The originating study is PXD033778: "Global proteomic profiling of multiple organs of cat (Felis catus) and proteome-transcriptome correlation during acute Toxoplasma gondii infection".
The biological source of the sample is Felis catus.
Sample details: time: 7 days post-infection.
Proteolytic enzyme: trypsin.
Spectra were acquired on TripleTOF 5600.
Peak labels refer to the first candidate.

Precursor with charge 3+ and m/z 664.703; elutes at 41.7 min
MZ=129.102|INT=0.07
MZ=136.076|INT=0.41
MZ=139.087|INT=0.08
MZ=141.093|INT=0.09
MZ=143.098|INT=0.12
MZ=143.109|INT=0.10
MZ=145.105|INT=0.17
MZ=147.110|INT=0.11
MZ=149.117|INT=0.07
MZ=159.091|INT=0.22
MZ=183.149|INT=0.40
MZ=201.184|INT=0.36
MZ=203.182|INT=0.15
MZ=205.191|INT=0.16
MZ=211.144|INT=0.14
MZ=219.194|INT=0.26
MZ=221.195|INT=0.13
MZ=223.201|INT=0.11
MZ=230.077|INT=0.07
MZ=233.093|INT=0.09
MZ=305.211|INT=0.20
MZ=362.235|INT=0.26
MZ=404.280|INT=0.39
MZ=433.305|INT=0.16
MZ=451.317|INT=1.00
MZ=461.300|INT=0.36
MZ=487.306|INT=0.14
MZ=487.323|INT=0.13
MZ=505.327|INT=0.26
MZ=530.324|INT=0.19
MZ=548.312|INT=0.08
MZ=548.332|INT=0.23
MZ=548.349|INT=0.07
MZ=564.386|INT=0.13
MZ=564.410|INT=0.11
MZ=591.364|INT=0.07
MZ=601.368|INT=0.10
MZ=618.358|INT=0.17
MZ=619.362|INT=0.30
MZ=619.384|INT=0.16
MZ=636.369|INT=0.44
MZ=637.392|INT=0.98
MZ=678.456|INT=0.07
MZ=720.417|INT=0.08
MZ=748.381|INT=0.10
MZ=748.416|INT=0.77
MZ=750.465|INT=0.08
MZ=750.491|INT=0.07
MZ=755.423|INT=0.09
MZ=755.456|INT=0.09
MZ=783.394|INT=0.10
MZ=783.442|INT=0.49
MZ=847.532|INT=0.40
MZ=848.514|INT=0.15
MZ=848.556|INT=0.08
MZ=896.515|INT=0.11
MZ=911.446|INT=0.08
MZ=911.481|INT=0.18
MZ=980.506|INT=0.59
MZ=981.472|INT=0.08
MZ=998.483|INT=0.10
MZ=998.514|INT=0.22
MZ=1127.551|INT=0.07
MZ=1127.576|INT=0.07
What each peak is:
y1 +K(itraq8): 451.317
y2 +W: 637.392
y3 +I: 750.491
y4 +P: 847.532
b1 +(itraq8)-G: 362.235
b2 +V: 461.300
b3 +S: 548.332
b4 +A: 619.362
b5 +E: 748.416
b6 +Y: 911.481
b7 +S: 998.514
y2-H2O: 619.384
b3-H2O: 530.324
b4-H2O: 601.368
b7-H2O: 980.506
b8-H2O: 1127.576
a2: 433.305
a5: 720.417
internal PI-CO: 183.149
internal PI: 211.144
imm. Y: 136.076
imm. W: 159.091
cleaved tag: 305.211
Proposed peptides:
#1 (itraq8)-GVSAEYSFPIWK(itraq8) | 99%
Calculated mass: 1991.0978 Da
Explained intensity: 56%
Cleavages seen: 11 of 11
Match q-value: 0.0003
Neutral mass: 1991.087 Da